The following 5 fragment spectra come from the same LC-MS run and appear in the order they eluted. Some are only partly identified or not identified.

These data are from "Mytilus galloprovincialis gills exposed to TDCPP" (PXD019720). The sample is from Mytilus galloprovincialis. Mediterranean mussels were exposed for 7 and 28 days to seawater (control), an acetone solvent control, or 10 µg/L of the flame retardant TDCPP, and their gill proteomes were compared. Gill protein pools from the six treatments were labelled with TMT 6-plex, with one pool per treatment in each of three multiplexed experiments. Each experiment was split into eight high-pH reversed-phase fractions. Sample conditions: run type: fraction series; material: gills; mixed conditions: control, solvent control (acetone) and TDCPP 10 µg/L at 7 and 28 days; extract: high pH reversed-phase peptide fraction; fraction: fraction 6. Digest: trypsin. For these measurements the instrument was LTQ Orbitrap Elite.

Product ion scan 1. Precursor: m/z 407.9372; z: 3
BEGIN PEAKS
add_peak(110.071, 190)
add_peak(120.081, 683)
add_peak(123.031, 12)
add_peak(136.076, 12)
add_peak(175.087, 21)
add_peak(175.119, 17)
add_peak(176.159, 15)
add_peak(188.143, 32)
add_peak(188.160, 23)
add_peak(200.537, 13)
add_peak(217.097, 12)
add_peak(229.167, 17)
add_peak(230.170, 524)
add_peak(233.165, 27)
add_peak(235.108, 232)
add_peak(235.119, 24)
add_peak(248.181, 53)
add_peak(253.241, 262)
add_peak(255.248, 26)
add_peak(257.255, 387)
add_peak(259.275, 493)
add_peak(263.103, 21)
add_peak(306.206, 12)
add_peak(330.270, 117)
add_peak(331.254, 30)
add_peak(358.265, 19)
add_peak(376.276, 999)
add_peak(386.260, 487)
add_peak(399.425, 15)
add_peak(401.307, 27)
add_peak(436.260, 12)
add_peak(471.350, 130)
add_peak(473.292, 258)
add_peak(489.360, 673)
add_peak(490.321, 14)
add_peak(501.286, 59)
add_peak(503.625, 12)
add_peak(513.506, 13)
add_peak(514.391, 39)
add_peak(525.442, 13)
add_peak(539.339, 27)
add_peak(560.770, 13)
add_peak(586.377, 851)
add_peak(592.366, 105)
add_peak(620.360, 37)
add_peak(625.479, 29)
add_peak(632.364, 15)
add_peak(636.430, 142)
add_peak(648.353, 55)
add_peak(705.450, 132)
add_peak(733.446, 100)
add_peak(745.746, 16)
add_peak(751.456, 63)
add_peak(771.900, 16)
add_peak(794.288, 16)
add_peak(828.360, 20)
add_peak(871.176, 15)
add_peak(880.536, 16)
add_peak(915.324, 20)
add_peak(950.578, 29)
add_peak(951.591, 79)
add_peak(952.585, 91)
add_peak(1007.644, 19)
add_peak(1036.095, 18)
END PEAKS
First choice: [+229.1629]-ATALFIK[+229.1629] (0.40)
Assigned peaks:
BEGIN PEAKS
add_peak(110.071, 190) [unassigned]
add_peak(120.081, 683) [immonium F]
add_peak(123.031, 12) [unassigned]
add_peak(136.076, 12) [unassigned]
add_peak(175.087, 21) [unassigned]
add_peak(175.119, 17) [unassigned]
add_peak(176.159, 15) [unassigned]
add_peak(188.143, 32) [unassigned]
add_peak(188.160, 23) [unassigned]
add_peak(200.537, 13) [unassigned]
add_peak(217.097, 12) [unassigned]
add_peak(229.167, 17) [unassigned]
add_peak(230.170, 524) [tag ion]
add_peak(233.165, 27) [unassigned]
add_peak(235.108, 232) [unassigned]
add_peak(235.119, 24) [unassigned]
add_peak(248.181, 53) [unassigned]
add_peak(253.241, 262) [unassigned]
add_peak(255.248, 26) [unassigned]
add_peak(257.255, 387) [unassigned]
add_peak(259.275, 493) [unassigned]
add_peak(263.103, 21) [unassigned]
add_peak(306.206, 12) [unassigned]
add_peak(330.270, 117) [unassigned]
add_peak(331.254, 30) [unassigned]
add_peak(358.265, 19) [y1-H2O]
add_peak(376.276, 999) [y1]
add_peak(386.260, 487) [unassigned]
add_peak(399.425, 15) [unassigned]
add_peak(401.307, 27) [unassigned]
add_peak(436.260, 12) [unassigned]
add_peak(471.350, 130) [y2-H2O]
add_peak(473.292, 258) [b3]
add_peak(489.360, 673) [y2]
add_peak(490.321, 14) [unassigned]
add_peak(501.286, 59) [unassigned]
add_peak(503.625, 12) [unassigned]
add_peak(513.506, 13) [unassigned]
add_peak(514.391, 39) [unassigned]
add_peak(525.442, 13) [unassigned]
add_peak(539.339, 27) [unassigned]
add_peak(560.770, 13) [unassigned]
add_peak(586.377, 851) [b4]
add_peak(592.366, 105) [unassigned]
add_peak(620.360, 37) [unassigned]
add_peak(625.479, 29) [unassigned]
add_peak(632.364, 15) [unassigned]
add_peak(636.430, 142) [y3]
add_peak(648.353, 55) [unassigned]
add_peak(705.450, 132) [a5]
add_peak(733.446, 100) [b5]
add_peak(745.746, 16) [unassigned]
add_peak(751.456, 63) [unassigned]
add_peak(771.900, 16) [unassigned]
add_peak(794.288, 16) [unassigned]
add_peak(828.360, 20) [unassigned]
add_peak(871.176, 15) [unassigned]
add_peak(880.536, 16) [unassigned]
add_peak(915.324, 20) [unassigned]
add_peak(950.578, 29) [unassigned]
add_peak(951.591, 79) [unassigned]
add_peak(952.585, 91) [unassigned]
add_peak(1007.644, 19) [unassigned]
add_peak(1036.095, 18) [unassigned]
END PEAKS

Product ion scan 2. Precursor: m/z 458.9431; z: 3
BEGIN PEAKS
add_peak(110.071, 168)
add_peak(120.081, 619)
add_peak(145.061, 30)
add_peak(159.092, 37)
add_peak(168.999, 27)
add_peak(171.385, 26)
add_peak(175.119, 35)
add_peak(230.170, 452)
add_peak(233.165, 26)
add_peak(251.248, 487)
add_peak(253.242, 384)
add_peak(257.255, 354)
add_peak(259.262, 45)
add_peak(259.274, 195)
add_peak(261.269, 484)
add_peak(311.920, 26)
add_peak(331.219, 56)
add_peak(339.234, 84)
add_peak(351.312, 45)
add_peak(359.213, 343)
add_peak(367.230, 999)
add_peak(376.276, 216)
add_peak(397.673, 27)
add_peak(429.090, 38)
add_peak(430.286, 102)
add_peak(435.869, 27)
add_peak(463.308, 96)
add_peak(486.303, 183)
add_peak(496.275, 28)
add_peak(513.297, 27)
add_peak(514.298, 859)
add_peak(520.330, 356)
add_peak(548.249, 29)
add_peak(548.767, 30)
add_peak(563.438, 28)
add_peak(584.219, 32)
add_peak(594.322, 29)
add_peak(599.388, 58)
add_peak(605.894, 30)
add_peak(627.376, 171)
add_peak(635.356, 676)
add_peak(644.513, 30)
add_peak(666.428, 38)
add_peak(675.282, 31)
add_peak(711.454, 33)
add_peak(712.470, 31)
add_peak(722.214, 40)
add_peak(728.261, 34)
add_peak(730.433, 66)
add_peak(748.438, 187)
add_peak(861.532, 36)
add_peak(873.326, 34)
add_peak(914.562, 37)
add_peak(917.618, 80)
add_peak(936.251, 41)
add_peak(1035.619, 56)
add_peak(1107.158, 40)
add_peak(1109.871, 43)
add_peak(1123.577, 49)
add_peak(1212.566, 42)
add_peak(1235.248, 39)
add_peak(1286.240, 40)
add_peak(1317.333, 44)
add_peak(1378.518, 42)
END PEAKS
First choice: [+229.1629]-HLFISGDK[+229.1629] (0.30)
Assigned peaks:
BEGIN PEAKS
add_peak(110.071, 168) [immonium H]
add_peak(120.081, 619) [immonium F]
add_peak(145.061, 30) [unassigned]
add_peak(159.092, 37) [unassigned]
add_peak(168.999, 27) [unassigned]
add_peak(171.385, 26) [unassigned]
add_peak(175.119, 35) [unassigned]
add_peak(230.170, 452) [tag ion]
add_peak(233.165, 26) [unassigned]
add_peak(251.248, 487) [unassigned]
add_peak(253.242, 384) [unassigned]
add_peak(257.255, 354) [unassigned]
add_peak(259.262, 45) [unassigned]
add_peak(259.274, 195) [unassigned]
add_peak(261.269, 484) [unassigned]
add_peak(311.920, 26) [unassigned]
add_peak(331.219, 56) [unassigned]
add_peak(339.234, 84) [a1]
add_peak(351.312, 45) [unassigned]
add_peak(359.213, 343) [unassigned]
add_peak(367.230, 999) [b1]
add_peak(376.276, 216) [y1]
add_peak(397.673, 27) [unassigned]
add_peak(429.090, 38) [unassigned]
add_peak(430.286, 102) [unassigned]
add_peak(435.869, 27) [unassigned]
add_peak(463.308, 96) [unassigned]
add_peak(486.303, 183) [unassigned]
add_peak(496.275, 28) [unassigned]
add_peak(513.297, 27) [unassigned]
add_peak(514.298, 859) [unassigned]
add_peak(520.330, 356) [unassigned]
add_peak(548.249, 29) [unassigned]
add_peak(548.767, 30) [unassigned]
add_peak(563.438, 28) [unassigned]
add_peak(584.219, 32) [unassigned]
add_peak(594.322, 29) [unassigned]
add_peak(599.388, 58) [a3]
add_peak(605.894, 30) [unassigned]
add_peak(627.376, 171) [b3]
add_peak(635.356, 676) [y4]
add_peak(644.513, 30) [unassigned]
add_peak(666.428, 38) [unassigned]
add_peak(675.282, 31) [unassigned]
add_peak(711.454, 33) [unassigned]
add_peak(712.470, 31) [unassigned]
add_peak(722.214, 40) [unassigned]
add_peak(728.261, 34) [unassigned]
add_peak(730.433, 66) [y5-H2O]
add_peak(748.438, 187) [y5]
add_peak(861.532, 36) [unassigned]
add_peak(873.326, 34) [unassigned]
add_peak(914.562, 37) [unassigned]
add_peak(917.618, 80) [unassigned]
add_peak(936.251, 41) [unassigned]
add_peak(1035.619, 56) [unassigned]
add_peak(1107.158, 40) [unassigned]
add_peak(1109.871, 43) [unassigned]
add_peak(1123.577, 49) [unassigned]
add_peak(1212.566, 42) [unassigned]
add_peak(1235.248, 39) [unassigned]
add_peak(1286.240, 40) [unassigned]
add_peak(1317.333, 44) [unassigned]
add_peak(1378.518, 42) [unassigned]
END PEAKS

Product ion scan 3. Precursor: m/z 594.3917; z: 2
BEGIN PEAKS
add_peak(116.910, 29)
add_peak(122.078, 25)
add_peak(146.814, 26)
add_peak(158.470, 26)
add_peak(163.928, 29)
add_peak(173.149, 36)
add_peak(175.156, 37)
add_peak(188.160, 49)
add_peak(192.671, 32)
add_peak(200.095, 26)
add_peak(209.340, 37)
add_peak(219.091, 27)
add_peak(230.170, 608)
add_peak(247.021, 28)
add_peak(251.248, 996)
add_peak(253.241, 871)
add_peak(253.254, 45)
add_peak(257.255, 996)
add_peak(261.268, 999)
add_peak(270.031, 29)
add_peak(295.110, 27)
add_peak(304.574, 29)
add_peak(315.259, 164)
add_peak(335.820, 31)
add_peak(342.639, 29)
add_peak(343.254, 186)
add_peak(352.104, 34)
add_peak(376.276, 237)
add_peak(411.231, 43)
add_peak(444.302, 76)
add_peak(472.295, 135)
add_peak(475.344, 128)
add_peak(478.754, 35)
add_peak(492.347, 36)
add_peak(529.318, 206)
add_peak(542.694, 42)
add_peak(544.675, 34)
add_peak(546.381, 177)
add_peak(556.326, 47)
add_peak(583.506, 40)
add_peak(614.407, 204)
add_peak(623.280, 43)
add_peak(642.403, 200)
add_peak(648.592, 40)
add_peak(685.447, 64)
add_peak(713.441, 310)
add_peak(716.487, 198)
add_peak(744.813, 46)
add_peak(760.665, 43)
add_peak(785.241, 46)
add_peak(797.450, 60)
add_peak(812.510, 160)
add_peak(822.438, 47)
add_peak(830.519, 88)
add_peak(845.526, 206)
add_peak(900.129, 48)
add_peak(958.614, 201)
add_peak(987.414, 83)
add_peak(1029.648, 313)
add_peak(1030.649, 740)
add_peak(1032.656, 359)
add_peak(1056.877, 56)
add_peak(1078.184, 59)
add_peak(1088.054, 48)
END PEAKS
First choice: [+229.1629]-LEGLAVK[+229.1629] (0.80)
Assigned peaks:
BEGIN PEAKS
add_peak(116.910, 29) [unassigned]
add_peak(122.078, 25) [unassigned]
add_peak(146.814, 26) [unassigned]
add_peak(158.470, 26) [unassigned]
add_peak(163.928, 29) [unassigned]
add_peak(173.149, 36) [unassigned]
add_peak(175.156, 37) [unassigned]
add_peak(188.160, 49) [unassigned]
add_peak(192.671, 32) [unassigned]
add_peak(200.095, 26) [unassigned]
add_peak(209.340, 37) [unassigned]
add_peak(219.091, 27) [unassigned]
add_peak(230.170, 608) [tag ion]
add_peak(247.021, 28) [unassigned]
add_peak(251.248, 996) [unassigned]
add_peak(253.241, 871) [unassigned]
add_peak(253.254, 45) [unassigned]
add_peak(257.255, 996) [unassigned]
add_peak(261.268, 999) [unassigned]
add_peak(270.031, 29) [unassigned]
add_peak(295.110, 27) [unassigned]
add_peak(304.574, 29) [unassigned]
add_peak(315.259, 164) [a1]
add_peak(335.820, 31) [unassigned]
add_peak(342.639, 29) [unassigned]
add_peak(343.254, 186) [b1]
add_peak(352.104, 34) [unassigned]
add_peak(376.276, 237) [y1]
add_peak(411.231, 43) [unassigned]
add_peak(444.302, 76) [a2]
add_peak(472.295, 135) [b2]
add_peak(475.344, 128) [y2]
add_peak(478.754, 35) [unassigned]
add_peak(492.347, 36) [unassigned]
add_peak(529.318, 206) [b3]
add_peak(542.694, 42) [unassigned]
add_peak(544.675, 34) [unassigned]
add_peak(546.381, 177) [y3]
add_peak(556.326, 47) [unassigned]
add_peak(583.506, 40) [unassigned]
add_peak(614.407, 204) [a4]
add_peak(623.280, 43) [unassigned]
add_peak(642.403, 200) [b4]
add_peak(648.592, 40) [unassigned]
add_peak(685.447, 64) [a5]
add_peak(713.441, 310) [b5]
add_peak(716.487, 198) [y5]
add_peak(744.813, 46) [unassigned]
add_peak(760.665, 43) [unassigned]
add_peak(785.241, 46) [unassigned]
add_peak(797.450, 60) [unassigned]
add_peak(812.510, 160) [b6]
add_peak(822.438, 47) [unassigned]
add_peak(830.519, 88) [unassigned]
add_peak(845.526, 206) [y6]
add_peak(900.129, 48) [unassigned]
add_peak(958.614, 201) [unassigned]
add_peak(987.414, 83) [unassigned]
add_peak(1029.648, 313) [unassigned]
add_peak(1030.649, 740) [unassigned]
add_peak(1032.656, 359) [unassigned]
add_peak(1056.877, 56) [unassigned]
add_peak(1078.184, 59) [unassigned]
add_peak(1088.054, 48) [unassigned]
END PEAKS

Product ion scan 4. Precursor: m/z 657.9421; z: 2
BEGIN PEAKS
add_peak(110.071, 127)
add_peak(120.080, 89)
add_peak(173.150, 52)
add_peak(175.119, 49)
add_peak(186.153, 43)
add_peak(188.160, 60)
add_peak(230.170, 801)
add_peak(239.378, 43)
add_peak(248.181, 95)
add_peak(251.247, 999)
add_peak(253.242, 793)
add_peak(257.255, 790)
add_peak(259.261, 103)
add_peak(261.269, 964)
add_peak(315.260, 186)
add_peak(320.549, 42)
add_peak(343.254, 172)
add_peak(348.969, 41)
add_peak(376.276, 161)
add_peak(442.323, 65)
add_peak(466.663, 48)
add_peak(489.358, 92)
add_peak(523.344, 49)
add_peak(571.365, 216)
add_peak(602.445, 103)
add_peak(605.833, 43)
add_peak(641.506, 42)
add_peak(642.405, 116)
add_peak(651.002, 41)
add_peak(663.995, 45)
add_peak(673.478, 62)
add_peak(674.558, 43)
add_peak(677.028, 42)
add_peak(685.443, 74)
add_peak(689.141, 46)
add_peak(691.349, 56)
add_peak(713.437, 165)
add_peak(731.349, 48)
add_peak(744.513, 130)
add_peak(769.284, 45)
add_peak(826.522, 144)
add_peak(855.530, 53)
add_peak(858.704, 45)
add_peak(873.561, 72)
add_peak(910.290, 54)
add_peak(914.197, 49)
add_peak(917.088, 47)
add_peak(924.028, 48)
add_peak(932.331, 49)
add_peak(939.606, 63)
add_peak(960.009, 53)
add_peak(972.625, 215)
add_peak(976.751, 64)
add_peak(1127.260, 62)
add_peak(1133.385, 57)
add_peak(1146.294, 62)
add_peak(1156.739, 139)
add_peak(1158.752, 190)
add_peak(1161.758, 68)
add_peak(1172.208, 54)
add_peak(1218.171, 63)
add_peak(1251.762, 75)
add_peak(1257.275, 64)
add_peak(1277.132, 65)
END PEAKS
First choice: [+229.1629]-IVEAALLK[+229.1629] (0.98)
Assigned peaks:
BEGIN PEAKS
add_peak(110.071, 127) [unassigned]
add_peak(120.080, 89) [unassigned]
add_peak(173.150, 52) [unassigned]
add_peak(175.119, 49) [unassigned]
add_peak(186.153, 43) [unassigned]
add_peak(188.160, 60) [unassigned]
add_peak(230.170, 801) [tag ion]
add_peak(239.378, 43) [unassigned]
add_peak(248.181, 95) [unassigned]
add_peak(251.247, 999) [unassigned]
add_peak(253.242, 793) [unassigned]
add_peak(257.255, 790) [unassigned]
add_peak(259.261, 103) [unassigned]
add_peak(261.269, 964) [unassigned]
add_peak(315.260, 186) [a1]
add_peak(320.549, 42) [unassigned]
add_peak(343.254, 172) [b1]
add_peak(348.969, 41) [unassigned]
add_peak(376.276, 161) [y1]
add_peak(442.323, 65) [b2]
add_peak(466.663, 48) [unassigned]
add_peak(489.358, 92) [y2]
add_peak(523.344, 49) [unassigned]
add_peak(571.365, 216) [b3]
add_peak(602.445, 103) [y3]
add_peak(605.833, 43) [unassigned]
add_peak(641.506, 42) [unassigned]
add_peak(642.405, 116) [b4]
add_peak(651.002, 41) [unassigned]
add_peak(663.995, 45) [unassigned]
add_peak(673.478, 62) [y4]
add_peak(674.558, 43) [unassigned]
add_peak(677.028, 42) [unassigned]
add_peak(685.443, 74) [a5]
add_peak(689.141, 46) [unassigned]
add_peak(691.349, 56) [unassigned]
add_peak(713.437, 165) [b5]
add_peak(731.349, 48) [unassigned]
add_peak(744.513, 130) [y5]
add_peak(769.284, 45) [unassigned]
add_peak(826.522, 144) [b6]
add_peak(855.530, 53) [unassigned]
add_peak(858.704, 45) [unassigned]
add_peak(873.561, 72) [y6]
add_peak(910.290, 54) [unassigned]
add_peak(914.197, 49) [unassigned]
add_peak(917.088, 47) [unassigned]
add_peak(924.028, 48) [unassigned]
add_peak(932.331, 49) [unassigned]
add_peak(939.606, 63) [b7]
add_peak(960.009, 53) [unassigned]
add_peak(972.625, 215) [y7]
add_peak(976.751, 64) [unassigned]
add_peak(1127.260, 62) [unassigned]
add_peak(1133.385, 57) [unassigned]
add_peak(1146.294, 62) [unassigned]
add_peak(1156.739, 139) [unassigned]
add_peak(1158.752, 190) [unassigned]
add_peak(1161.758, 68) [unassigned]
add_peak(1172.208, 54) [unassigned]
add_peak(1218.171, 63) [unassigned]
add_peak(1251.762, 75) [unassigned]
add_peak(1257.275, 64) [unassigned]
add_peak(1277.132, 65) [unassigned]
END PEAKS

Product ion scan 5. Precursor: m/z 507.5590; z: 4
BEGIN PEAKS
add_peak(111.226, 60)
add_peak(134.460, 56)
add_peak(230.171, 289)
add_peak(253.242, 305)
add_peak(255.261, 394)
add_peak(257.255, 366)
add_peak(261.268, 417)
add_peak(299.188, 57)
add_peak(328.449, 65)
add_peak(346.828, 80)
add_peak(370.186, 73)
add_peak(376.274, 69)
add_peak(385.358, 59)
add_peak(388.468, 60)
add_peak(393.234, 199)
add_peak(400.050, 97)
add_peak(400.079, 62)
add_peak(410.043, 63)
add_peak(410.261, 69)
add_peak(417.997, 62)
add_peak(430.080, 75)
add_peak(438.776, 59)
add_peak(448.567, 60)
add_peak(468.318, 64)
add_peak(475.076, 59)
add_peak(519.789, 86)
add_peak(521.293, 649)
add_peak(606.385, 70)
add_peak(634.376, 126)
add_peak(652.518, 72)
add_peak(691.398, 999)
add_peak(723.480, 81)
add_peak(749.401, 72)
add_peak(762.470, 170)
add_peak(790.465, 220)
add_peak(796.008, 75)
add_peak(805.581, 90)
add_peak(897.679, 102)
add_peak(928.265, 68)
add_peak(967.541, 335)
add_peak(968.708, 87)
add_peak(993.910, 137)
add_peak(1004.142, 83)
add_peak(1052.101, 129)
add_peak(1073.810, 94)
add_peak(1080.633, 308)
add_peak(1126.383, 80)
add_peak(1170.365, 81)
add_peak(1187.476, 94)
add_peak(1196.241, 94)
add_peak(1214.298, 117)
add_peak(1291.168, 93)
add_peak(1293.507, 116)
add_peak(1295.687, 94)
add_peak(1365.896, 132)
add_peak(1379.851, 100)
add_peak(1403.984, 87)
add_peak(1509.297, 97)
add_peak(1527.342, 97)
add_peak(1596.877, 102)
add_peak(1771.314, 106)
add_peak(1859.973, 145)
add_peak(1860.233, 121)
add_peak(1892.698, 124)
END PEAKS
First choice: no confident match